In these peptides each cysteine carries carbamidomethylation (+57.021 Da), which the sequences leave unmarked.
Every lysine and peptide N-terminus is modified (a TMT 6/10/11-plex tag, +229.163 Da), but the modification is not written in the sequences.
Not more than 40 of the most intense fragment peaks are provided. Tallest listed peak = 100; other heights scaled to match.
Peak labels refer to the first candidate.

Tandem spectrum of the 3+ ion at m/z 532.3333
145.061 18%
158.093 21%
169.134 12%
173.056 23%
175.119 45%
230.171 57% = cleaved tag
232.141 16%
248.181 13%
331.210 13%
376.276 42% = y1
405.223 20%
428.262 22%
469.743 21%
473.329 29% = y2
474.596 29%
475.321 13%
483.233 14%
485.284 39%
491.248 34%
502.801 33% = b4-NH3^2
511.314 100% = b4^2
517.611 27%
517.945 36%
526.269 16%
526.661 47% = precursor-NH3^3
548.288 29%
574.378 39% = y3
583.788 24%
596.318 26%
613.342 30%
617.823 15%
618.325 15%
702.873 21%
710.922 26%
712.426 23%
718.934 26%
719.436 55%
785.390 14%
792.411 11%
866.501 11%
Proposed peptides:
1. RKYDTPK (90%)
Mods: only the fixed ones | Elemental formula: C64[13C]12H126N15[15N]3O18 | Calculated mass: 1593.9811 Da | Precursor error: -1.9 ppm | Bonds covered: 3 of 6 | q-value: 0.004 | Taxon: Homo sapiens

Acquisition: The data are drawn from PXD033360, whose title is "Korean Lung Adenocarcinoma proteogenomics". The biological material was derived from Homo sapiens. Recorded for this sample: material: lung tissue; clinical group: never-smoker lung adenocarcinoma without EGFR or ALK alteration; extract: tryptic peptides, high-pH reversed-phase fraction, global proteome; fraction: 17. Enzyme: trypsin. Precursors were fragmented using HCD; instrument: Q Exactive.